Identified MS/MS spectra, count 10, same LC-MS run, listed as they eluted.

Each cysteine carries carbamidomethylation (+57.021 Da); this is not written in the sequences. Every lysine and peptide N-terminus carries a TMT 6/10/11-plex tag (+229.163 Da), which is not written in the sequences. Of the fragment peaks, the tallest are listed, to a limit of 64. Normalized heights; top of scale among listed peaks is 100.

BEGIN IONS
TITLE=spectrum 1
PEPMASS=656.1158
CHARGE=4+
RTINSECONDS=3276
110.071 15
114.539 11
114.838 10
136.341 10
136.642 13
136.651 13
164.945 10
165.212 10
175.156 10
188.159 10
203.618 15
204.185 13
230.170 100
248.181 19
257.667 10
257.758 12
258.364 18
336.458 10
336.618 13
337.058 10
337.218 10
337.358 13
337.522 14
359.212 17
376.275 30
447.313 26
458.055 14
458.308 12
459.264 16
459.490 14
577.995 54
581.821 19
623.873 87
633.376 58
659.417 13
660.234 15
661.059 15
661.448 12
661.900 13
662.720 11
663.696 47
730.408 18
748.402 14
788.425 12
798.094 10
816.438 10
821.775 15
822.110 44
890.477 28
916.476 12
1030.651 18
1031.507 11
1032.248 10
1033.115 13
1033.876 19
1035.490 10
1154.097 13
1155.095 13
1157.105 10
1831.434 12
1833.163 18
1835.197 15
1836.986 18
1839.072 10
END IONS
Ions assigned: y1 +K at 376.275, y2 +A at 447.313, y4 +GE at 633.376, y5 +D at 748.402, y7 +AA at 890.477, y10++ +PKD at 730.408, b1 +E at 359.212, b6++ at 581.821, b9+++ +PKD at 577.995, b12+++ +AAD at 663.696, tag ion at 230.170
Proposed peptide: ESTEEKPKDAADGEAK
P(correct): 90%
Competing matches: nothing close
Modified residues: only the fixed ones | Elemental formula: C101[13C]16H193N23[15N]4O39 | Cleavages seen: 7 of 15 | Order taken from the database: S2-K6, P7-D9, G13-E14

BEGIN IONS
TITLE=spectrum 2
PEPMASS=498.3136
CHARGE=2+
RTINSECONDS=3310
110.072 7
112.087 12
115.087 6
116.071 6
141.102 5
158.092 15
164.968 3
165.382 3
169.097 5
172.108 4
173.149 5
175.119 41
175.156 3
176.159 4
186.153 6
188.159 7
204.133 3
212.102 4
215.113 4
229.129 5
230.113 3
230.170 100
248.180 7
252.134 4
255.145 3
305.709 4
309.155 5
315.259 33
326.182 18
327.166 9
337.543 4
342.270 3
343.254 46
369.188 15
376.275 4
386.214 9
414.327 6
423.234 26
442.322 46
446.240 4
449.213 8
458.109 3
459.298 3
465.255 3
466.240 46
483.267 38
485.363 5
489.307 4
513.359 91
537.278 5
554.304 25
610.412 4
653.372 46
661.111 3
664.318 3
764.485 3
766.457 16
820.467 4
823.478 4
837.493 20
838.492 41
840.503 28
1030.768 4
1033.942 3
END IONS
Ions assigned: y1 +R at 175.119, y4 +PGG at 386.214, y5 +P at 483.267, y6 +A at 554.304, y7 +V at 653.372, b1 +I at 343.254, b2 +V at 442.322, b3 +A at 513.359, b4 +P at 610.412, b6 +PG at 764.485, y1-NH3 at 158.092, y2-NH3 at 215.113, y4-NH3 at 369.188, y5-NH3 at 466.240, y6-NH3 at 537.278, a1 at 315.259, a2 at 414.327, a3 at 485.363, p-H2O++ at 489.307, internal AP-CO at 141.102, internal AP at 169.097, internal PGG at 212.102, internal PPG at 252.134, internal PPGG at 309.155, imm. R-NH3 at 112.087, tag ion at 230.170
Proposed peptide: IVAPPGGR
P(correct): 99%
Competing matches: nothing close
Modified residues: only the fixed ones | Elemental formula: C42[13C]4H79N12[15N]O11 | Cleavages seen: 6 of 7 | Order taken from the database: P5-G6

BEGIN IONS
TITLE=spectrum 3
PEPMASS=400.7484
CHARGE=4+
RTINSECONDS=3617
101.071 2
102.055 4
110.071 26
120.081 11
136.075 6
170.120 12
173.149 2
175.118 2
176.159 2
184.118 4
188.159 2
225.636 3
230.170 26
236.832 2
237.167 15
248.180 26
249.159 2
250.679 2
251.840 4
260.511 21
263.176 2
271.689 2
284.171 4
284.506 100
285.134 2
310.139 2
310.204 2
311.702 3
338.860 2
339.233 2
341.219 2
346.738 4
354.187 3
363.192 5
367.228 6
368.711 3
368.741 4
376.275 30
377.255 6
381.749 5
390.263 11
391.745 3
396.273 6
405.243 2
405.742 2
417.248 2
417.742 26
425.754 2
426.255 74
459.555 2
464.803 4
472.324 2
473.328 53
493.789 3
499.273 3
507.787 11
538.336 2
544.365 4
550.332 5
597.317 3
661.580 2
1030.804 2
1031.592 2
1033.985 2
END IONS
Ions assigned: y1 +K at 376.275, y2 +P at 473.328, y2++ at 237.167, b2++ +RR at 271.689, b4++ +PP at 368.741, b5++ +D at 426.255, b5+++ at 284.506, b6++ +Y at 507.787, b6+++ at 338.860, b2-NH3++ at 263.176, b3-NH3++ at 311.702, b5-H2O++ at 417.248, b5-NH3++ at 417.742, b6-NH3++ at 499.273, internal PPD at 310.139, imm. Y at 136.075, tag ion at 230.170
Proposed peptide: RRPPDYIPK
P(correct): 98%
Competing matches: nothing close
Modified residues: only the fixed ones | Elemental formula: C68[13C]8H124N18[15N]2O17 | Cleavages seen: 6 of 8 | Order taken from the database: R1-R2

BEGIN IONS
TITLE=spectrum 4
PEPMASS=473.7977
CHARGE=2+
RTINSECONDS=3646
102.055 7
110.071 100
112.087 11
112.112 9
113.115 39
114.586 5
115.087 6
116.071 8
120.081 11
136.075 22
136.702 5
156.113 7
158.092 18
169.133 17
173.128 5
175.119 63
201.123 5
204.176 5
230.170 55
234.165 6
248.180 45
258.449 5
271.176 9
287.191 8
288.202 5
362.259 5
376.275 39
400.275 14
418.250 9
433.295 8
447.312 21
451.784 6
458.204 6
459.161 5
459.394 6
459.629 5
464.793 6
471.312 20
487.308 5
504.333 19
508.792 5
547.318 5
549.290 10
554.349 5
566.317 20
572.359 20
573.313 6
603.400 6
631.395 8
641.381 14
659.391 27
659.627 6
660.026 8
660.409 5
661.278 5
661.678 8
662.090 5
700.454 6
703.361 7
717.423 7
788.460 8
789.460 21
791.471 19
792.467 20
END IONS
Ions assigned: y1 +R at 175.119, y2 +L at 288.202, y5 +ATS at 547.318, b1 +G at 287.191, b2 +L at 400.275, b3 +A at 471.312, b4 +T at 572.359, b5 +S at 659.391, y1-NH3 at 158.092, y2-NH3 at 271.176, b4-H2O at 554.349, b5-H2O at 641.381, a5 at 631.395, p-H2O++ at 464.793, imm. R-NH3 at 112.087, tag ion at 230.170
Proposed peptide: GLATSLR
P(correct): 95%
Competing matches: nothing close
Modified residues: only the fixed ones | Elemental formula: C38[13C]4H76N11[15N]O12 | Cleavages seen: 6 of 6 | Order taken from the database: none

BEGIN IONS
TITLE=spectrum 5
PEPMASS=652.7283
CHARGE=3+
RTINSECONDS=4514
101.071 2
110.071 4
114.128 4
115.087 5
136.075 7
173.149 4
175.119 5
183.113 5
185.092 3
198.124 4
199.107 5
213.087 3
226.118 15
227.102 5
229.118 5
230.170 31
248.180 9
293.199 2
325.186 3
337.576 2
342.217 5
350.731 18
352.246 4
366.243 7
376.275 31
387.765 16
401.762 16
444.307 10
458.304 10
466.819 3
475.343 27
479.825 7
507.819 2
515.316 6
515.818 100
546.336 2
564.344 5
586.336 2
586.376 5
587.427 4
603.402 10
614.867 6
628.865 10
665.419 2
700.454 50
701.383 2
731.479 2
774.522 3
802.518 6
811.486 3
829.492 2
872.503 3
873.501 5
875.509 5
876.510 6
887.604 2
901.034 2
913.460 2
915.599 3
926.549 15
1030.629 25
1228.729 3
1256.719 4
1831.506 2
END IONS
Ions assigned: y1 +K at 376.275, y2 +V at 475.343, y3 +Q at 603.402, y4 +P at 700.454, y4++ at 350.731, y5 +E at 829.492, y6 +P at 926.549, b1 +K at 587.427, b3 +GS at 731.479, b3++ at 366.243, b4 +A at 802.518, b4++ at 401.762, b5 +L at 915.599, b5++ at 458.304, b6 +D at 1030.629, b6++ at 515.818, b7++ +P at 564.344, b8 +E at 1256.719, b8++ at 628.865, y3-NH3 at 586.376, y4-NH3++ at 342.217, y5-H2O at 811.486, a4 at 774.522, a5 at 887.604, a8 at 1228.729, internal DP-CO at 185.092, internal PQ-CO at 198.124, internal PE-CO at 199.107, internal DP at 213.087, internal PQ at 226.118, internal PE at 227.102, internal LD at 229.118, internal PQV at 325.186, imm. Q at 101.071, tag ion at 230.170
Proposed peptide: KGSALDPEPQVK
P(correct): 99%
Competing matches: nothing close
Modified residues: only the fixed ones | Elemental formula: C79[13C]12H153N18[15N]3O25 | Cleavages seen: 10 of 11 | Order taken from the database: G2-S3

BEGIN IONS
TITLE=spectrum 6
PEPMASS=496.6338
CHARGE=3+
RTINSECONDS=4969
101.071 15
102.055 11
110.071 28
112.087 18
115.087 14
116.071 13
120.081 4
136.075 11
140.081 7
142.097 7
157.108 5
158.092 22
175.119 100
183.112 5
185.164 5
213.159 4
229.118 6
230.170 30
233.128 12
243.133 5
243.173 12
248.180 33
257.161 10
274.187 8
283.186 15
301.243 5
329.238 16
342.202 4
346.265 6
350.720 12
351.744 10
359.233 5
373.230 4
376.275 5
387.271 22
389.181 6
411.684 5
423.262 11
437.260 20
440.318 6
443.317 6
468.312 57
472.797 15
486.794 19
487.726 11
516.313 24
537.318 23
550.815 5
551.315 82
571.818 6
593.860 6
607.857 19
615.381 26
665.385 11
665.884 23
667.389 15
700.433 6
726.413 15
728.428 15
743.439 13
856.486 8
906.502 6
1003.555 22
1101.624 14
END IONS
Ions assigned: y1 +R at 175.119, y2 +V at 274.187, y3 +L at 387.271, y4 +E at 516.313, y5 +V at 615.381, y6 +Q at 743.439, y7 +Y at 906.502, y8 +P at 1003.555, b1 +V at 329.238, b2++ +R at 243.173, b4++ +PY at 373.230, b5++ +Q at 437.260, b6++ +V at 486.794, b7 +E at 1101.624, b7++ at 551.315, b8++ +L at 607.857, y1-H2O at 157.108, y1-NH3 at 158.092, y2-NH3 at 257.161, y6-NH3 at 726.413, y9-NH3++ at 571.818, b2-NH3 at 468.312, b3-NH3++ at 283.186, b4-NH3 at 728.428, b5-NH3 at 856.486, a1 at 301.243, internal LV-CO at 185.164, internal LV at 213.159, internal VE at 229.118, internal EL at 243.133, internal VEL at 342.202, internal PYQ at 389.181, imm. Q at 101.071, imm. E at 102.055, imm. R-NH3 at 112.087, imm. Y at 136.075, tag ion at 230.170
Proposed peptide: VRPYQVELVR
P(correct): 99%
Competing matches: nothing close
Modified residues: only the fixed ones | Elemental formula: C65[13C]4H115N18[15N]O17 | Cleavages seen: 9 of 9 | Order taken from the database: none

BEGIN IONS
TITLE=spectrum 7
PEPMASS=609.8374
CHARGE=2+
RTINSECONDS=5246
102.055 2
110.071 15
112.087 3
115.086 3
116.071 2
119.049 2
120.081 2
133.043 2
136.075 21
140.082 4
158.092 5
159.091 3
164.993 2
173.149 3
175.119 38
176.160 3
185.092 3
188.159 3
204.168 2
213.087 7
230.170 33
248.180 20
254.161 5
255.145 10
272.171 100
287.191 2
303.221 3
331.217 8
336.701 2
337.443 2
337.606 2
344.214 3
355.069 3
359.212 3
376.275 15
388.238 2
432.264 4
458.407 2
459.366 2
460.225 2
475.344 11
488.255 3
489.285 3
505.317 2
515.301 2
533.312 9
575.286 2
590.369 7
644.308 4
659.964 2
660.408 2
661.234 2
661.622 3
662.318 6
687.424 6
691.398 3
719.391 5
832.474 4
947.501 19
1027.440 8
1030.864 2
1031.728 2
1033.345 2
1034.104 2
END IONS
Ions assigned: y1 +R at 175.119, y2 +P at 272.171, b1 +T at 331.217, b2 +T at 432.264, b3 +T at 533.312, b4 +W at 719.391, b5 +L at 832.474, b6 +D at 947.501, y1-NH3 at 158.092, y2-H2O at 254.161, y2-NH3 at 255.145, b3-H2O at 515.301, a1 at 303.221, a3 at 505.317, a4 at 691.398, internal DP-CO at 185.092, internal DP at 213.087, imm. R-NH3 at 112.087, imm. W at 159.091, tag ion at 230.170
Proposed peptide: TTTWLDPR
P(correct): 99%
Competing matches: nothing close
Modified residues: only the fixed ones | Elemental formula: C52[13C]4H88N13[15N]O16 | Cleavages seen: 7 of 7 | Order taken from the database: none

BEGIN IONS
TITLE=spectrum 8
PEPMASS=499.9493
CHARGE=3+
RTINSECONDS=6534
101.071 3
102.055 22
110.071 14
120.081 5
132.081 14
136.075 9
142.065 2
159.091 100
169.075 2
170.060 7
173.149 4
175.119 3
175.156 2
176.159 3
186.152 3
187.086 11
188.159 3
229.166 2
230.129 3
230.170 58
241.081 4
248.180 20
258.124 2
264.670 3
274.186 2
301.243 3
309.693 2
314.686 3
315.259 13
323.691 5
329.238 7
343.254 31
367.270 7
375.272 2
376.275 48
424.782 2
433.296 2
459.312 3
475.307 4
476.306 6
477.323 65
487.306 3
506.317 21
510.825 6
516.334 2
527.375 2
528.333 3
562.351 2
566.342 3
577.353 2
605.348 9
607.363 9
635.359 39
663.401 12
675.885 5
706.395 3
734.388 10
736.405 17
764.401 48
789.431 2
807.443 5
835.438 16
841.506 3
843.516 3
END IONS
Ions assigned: y1 +K at 376.275, y2 +T at 477.323, y3 +W at 663.401, b1 +I at 343.254, b2 +Y at 506.317, b3 +E at 635.359, b4 +E at 764.401, b5 +A at 835.438, y2-H2O at 459.312, y3-NH3++ at 323.691, a1 at 315.259, a3 at 607.363, a4 at 736.405, a5 at 807.443, internal AW-CO at 230.129, internal AW at 258.124, imm. E at 102.055, imm. Y at 136.075, imm. W at 159.091, tag ion at 230.170
Proposed peptide: IYEEAWTK
P(correct): 99%
Competing matches: nothing close
Modified residues: only the fixed ones | Elemental formula: C65[13C]8H110N12[15N]2O19 | Cleavages seen: 7 of 7 | Order taken from the database: none

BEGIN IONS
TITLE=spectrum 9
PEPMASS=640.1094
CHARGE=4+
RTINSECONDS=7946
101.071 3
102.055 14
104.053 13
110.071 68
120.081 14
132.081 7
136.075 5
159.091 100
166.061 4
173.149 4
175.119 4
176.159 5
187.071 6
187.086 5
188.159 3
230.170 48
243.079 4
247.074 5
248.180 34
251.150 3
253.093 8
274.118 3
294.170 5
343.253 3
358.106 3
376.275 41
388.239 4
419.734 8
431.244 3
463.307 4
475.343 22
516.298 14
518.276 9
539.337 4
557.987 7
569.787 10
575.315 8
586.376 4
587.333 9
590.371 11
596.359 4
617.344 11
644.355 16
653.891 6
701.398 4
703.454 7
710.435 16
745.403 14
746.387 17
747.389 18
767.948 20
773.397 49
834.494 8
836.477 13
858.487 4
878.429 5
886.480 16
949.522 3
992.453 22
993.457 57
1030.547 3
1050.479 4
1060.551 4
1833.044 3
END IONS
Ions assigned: y1 +K at 376.275, y2 +V at 475.343, y3 +D at 590.371, y4 +L at 703.454, y5 +M at 834.494, y6 +D at 949.522, y7++ +K at 653.891, y8++ +L at 710.435, y9++ +D at 767.948, y10++ +H at 836.477, y10+++ at 557.987, b2 +GT at 388.239, b3 +Q at 516.298, b4 +A at 587.333, b5 +G at 644.355, b6 +E at 773.397, b7 +I at 886.480, b9++ +HD at 569.787, b12+++ +LKD at 575.315, a6 at 745.403, a7 at 858.487, internal GE at 187.071, internal DM at 247.074, internal IH at 251.150, internal HD at 253.093, internal DLK at 586.376, internal DLKD at 701.398, imm. Q at 101.071, imm. E at 102.055, imm. M at 104.053, imm. H at 110.071, tag ion at 230.170
Proposed peptide: GTQAGEIHDLKDMLDVK
P(correct): 99%
Competing matches: nothing close
Modified residues: only the fixed ones | Elemental formula: C103[13C]12H192N25[15N]3O34S | Cleavages seen: 15 of 16 | Order taken from the database: G1-T2

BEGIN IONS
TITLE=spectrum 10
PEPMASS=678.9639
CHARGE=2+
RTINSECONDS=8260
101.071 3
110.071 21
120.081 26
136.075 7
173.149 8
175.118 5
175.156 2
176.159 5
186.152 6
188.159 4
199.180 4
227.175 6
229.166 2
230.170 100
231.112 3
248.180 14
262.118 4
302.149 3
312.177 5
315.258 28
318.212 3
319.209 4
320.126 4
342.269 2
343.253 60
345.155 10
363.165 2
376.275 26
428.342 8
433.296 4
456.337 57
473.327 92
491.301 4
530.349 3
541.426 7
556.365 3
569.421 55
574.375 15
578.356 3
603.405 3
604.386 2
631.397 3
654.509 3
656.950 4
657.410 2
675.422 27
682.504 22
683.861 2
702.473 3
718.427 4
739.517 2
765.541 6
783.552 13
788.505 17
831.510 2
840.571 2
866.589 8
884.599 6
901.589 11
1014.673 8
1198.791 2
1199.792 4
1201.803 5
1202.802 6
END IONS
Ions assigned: y1 +K at 376.275, y2 +P at 473.327, y3 +T at 574.375, y4 +T at 675.422, y5 +I at 788.505, y6 +L at 901.589, y7 +L at 1014.673, b1 +L at 343.253, b2 +L at 456.337, b3 +L at 569.421, b4 +I at 682.504, b5 +T at 783.552, b6 +T at 884.599, y3-H2O at 556.365, y4-H2O at 657.410, b5-H2O at 765.541, b6-H2O at 866.589, a1 at 315.258, a2 at 428.342, a3 at 541.426, a4 at 654.509, internal LL-CO at 199.180, internal LL at 227.175, tag ion at 230.170
Proposed peptide: LLLITTPK
P(correct): 99%
Competing matches: nothing close
Modified residues: only the fixed ones | Elemental formula: C59[13C]8H119N11[15N]2O15 | Cleavages seen: 7 of 7 | Order taken from the database: none

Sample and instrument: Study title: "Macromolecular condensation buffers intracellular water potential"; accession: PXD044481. Material from Mus musculus was analysed. The sample: material: primary lung fibroblasts; tmt channels: control, hypoosmotic, hyperosmotic, low temperature, high temperature (duplicates) mixed in one run. The digesting enzyme was trypsin. Tandem mass spectra were obtained on Q Exactive by means of HCD fragmentation.